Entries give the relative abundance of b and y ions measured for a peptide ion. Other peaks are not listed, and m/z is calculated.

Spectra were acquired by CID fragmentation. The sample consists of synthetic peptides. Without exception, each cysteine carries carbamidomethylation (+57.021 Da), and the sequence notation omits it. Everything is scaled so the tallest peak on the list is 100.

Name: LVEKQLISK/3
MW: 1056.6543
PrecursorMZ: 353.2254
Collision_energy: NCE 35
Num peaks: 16
147.113 2 y1
213.160 19 b2
234.145 4 y2
294.689 1 y5 2+
342.202 10 b3
347.229 93 y3
358.737 1 y6 2+
412.766 1 b7 2+
423.258 100 y7 2+
456.282 3 b8 2+
460.313 3 y4
470.297 2 b4
472.792 39 y8 2+
588.372 1 y5
598.356 1 b5
711.440 2 b6

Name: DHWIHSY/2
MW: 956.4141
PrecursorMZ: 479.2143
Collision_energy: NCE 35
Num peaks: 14
182.081 22 y1
253.093 97 b2
269.113 60 y2
345.161 33 b5 2+
353.171 1 y5 2+
388.677 100 b6 2+
406.172 27 y3
421.701 49 y6 2+
439.172 38 b3
519.256 21 y4
552.257 20 b4
689.315 52 b5
705.336 85 y5
776.347 9 b6

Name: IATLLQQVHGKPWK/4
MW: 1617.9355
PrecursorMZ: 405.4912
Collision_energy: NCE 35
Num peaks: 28
147.113 1 y1
185.128 25 b2
186.785 10 y4 3+
215.626 8 y3 2+
251.478 3 y6 3+
284.501 2 y7 3+
286.176 5 b3
308.184 4 y5 2+
327.187 4 y8 3+
333.192 4 y2
369.873 14 y9 3+
376.714 12 y6 2+
397.240 40 b11 3+
399.260 22 b4
407.568 2 y10 3+
426.248 19 y7 2+
429.591 1 b12 3+
430.245 3 y3
445.263 13 y11 3+
478.945 100 y12 3+
490.277 59 y8 2+
491.617 8 b13 3+
502.798 27 b9 2+
512.344 9 b5
554.307 44 y9 2+
558.340 1 y4
610.849 40 y10 2+
667.391 6 y11 2+

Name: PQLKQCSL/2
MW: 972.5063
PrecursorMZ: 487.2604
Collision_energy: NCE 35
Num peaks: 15
219.134 12 y2
226.119 56 b2
339.203 28 b3
378.197 13 b6 2+
379.165 15 y3
421.713 18 b7 2+
438.734 6 y7 2+
467.298 12 b4
507.223 8 y4
595.356 9 b5
635.318 32 y5
748.402 100 y6
755.387 12 b6
842.419 4 b7
876.461 12 y7